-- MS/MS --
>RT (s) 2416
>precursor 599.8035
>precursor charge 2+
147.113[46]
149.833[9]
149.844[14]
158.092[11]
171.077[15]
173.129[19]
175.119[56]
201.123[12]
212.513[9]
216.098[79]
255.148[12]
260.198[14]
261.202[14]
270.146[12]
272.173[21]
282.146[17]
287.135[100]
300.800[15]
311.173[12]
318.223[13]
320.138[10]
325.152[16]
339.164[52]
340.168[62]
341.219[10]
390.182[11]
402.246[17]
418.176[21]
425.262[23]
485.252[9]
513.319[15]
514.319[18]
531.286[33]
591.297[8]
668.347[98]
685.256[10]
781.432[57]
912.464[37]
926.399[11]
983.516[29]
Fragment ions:
  158.092 y1-NH3+
  175.119 y1+
  216.098 b2+
  287.135 b3+
  390.182 b7-H2O++
  402.246 y3+
  418.176 b4+
  531.286 y4+
  668.347 y5+
  781.432 y6+
  912.464 y7+
  983.516 y8+
Best match: TNAMIHEVQR [0.99]
Mods: none
Elemental formula: C49H83N17O16S
Monoisotopic mass: 1197.5924 Da
Error: +0.0 ppm
Cleavages seen: 7 of 9
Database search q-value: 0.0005
From protein: Cytochrome P450 2C12, female-specific (Cyp2c12, P11510)
Residues: 348-357
Protein's organism: Rattus norvegicus
Observed mass: 1197.592 Da
Cleavage: one end was not made by the enzyme

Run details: Material from Rattus norvegicus was analysed. Conditions of this sample: strain: Sprague-Dawley; material: liver; treatment: disulfiram; dose: 100 mg/kg body weight; medium: standard diet; time: 12 weeks. Digestion protease: trypsin. Fragmentation was carried out by HCD, with Q Exactive as the instrument.